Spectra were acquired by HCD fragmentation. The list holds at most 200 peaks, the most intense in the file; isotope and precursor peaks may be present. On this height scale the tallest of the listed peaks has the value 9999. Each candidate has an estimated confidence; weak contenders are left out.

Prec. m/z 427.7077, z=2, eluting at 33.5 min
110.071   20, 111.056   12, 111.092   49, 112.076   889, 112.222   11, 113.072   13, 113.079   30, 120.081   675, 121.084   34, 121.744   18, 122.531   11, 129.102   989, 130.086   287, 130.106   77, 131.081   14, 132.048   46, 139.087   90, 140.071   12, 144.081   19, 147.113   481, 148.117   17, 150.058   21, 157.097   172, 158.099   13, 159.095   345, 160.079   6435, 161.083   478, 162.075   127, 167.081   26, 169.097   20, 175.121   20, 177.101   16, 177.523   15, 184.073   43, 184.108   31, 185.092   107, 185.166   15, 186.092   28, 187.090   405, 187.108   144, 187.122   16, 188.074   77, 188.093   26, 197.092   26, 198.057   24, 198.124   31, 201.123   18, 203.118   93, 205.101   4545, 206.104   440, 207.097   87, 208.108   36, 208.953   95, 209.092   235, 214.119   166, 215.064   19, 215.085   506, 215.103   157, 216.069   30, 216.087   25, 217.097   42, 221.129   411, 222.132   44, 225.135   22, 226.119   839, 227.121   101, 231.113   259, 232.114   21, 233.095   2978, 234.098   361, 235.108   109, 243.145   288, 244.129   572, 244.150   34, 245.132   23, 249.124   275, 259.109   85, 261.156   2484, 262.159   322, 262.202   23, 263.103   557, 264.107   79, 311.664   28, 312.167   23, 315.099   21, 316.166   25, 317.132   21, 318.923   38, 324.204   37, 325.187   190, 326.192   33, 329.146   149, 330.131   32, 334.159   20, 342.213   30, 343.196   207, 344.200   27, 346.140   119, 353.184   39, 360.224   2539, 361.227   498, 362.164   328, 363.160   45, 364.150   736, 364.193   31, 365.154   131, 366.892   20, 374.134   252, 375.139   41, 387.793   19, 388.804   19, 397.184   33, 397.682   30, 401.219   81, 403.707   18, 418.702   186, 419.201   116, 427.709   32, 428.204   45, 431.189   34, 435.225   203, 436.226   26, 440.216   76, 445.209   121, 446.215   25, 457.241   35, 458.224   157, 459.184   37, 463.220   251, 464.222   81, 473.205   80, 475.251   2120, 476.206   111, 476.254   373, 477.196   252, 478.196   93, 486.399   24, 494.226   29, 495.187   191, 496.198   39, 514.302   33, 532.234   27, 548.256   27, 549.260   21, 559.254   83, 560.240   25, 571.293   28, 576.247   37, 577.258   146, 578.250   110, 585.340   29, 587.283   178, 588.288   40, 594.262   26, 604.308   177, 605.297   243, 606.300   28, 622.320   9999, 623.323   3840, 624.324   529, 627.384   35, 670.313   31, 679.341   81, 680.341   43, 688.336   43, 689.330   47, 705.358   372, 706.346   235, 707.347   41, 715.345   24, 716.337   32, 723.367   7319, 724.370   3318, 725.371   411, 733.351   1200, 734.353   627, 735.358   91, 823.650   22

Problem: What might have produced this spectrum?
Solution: MTFDVNK (confidence 0.99)

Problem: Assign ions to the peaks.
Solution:
ion	m/z
y_5	622.320
y_6	723.367
a_2	205.101
y_5 M+1	623.323
y_6 M+1	724.370
b_2	233.095
y_3	360.224
y_2	261.156
y_4	475.251
y_1-H2O	129.102
int. TFD	364.150
F immonium	120.081
y_2-NH3	244.129
int. FD	263.103
y_5 M+2	624.324
b_2-H2O	215.085
y_3 M+1	361.227
y_1	147.113
a_2 M+1	206.104
int. TF-CO	221.129
y_6 M+2	725.371
y_4 M+1	476.254
y_6-H2O	705.358
b_2 M+1	234.098
y_2 M+1	262.159
y_2-H2O	243.145
y_1-NH3	130.086
int. TF	249.124
int. TF-H2O	231.113
int. TFDV	463.220
y_5-NH3	605.297
y_6-NH3	706.346
y_3-NH3	343.196
b_4	495.187
precursor-H2O 2+	418.702
y_5-H2O	604.308
int. VN	214.119
int. DV	215.103
y_4-NH3	458.224
int. DVN	329.146
int. DV-CO	187.108
int. TFD M+1	365.154
int. TFD-H2O	346.140
precursor-H2O 2+ M+1	419.201
int. FD-CO	235.108
int. TFDV M+1	464.222
int. FD M+1	264.107
y_1-H2O M+1	130.106
int. TF-CO M+1	222.132
y_6-NH3 M+1	707.347
y_6-H2O 2+	353.184
b_5-H2O	576.247
y_4-H2O	457.241
y_2-H2O M+1	244.150
F immonium M+1	121.084
precursor 2+	427.709
y_3-H2O	342.213
y_5 2+	311.664
y_5-NH3 M+1	606.300
y_3-NH3 M+1	344.200
b_5	594.262
b_2-H2O M+1	216.087
y_5 2+ M+1	312.167
y_2-NH3 M+1	245.132
int. TF-H2O M+1	232.114
y_1 M+1	148.117

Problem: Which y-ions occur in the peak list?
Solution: y1, y2, y3, y4, y5 and y6.